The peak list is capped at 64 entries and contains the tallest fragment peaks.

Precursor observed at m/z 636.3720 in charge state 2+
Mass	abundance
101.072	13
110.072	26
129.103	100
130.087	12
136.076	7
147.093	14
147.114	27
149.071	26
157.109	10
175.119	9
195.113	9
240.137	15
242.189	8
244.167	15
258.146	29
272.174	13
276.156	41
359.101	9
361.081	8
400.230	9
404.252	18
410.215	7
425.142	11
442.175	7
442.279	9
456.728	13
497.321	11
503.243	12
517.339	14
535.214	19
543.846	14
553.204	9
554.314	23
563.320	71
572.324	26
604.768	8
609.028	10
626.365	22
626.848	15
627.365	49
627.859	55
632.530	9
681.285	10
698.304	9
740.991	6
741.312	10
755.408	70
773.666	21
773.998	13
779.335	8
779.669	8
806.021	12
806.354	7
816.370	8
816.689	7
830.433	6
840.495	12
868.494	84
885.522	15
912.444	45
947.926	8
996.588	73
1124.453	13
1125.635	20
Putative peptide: RQIVEELKEK, firm, 99%
Mods: none
Calculated mass: 1270.7245 Da
Error: +3.9 ppm
Intensity explained: 58%
Observed mass: 1270.729 Da
Peak annotations: 129.10: y1-H2O, 868.49: b7, 996.59: b8, 563.32: b9(2+), 755.41: b6, 627.86: parent-NH3(2+), 627.37: parent-H2O(2+), 276.16: y2, 258.15: y2-H2O, 147.11: y1, 554.31: b9-H2O(2+), 626.37: b5, 1125.64: b9, 404.25: y3, 517.34: y4, 101.07: immonium Q, 840.50: a7, 130.09: y1-NH3, 497.32: b4, 242.19: LK internal

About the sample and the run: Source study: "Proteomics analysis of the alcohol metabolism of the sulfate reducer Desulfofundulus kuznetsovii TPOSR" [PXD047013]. Sample source (organism): Desulfofundulus sp. TPOSR. The digest was prepared with trypsin. Instrument: Orbitrap Exploris 480 (fragmentation by HCD).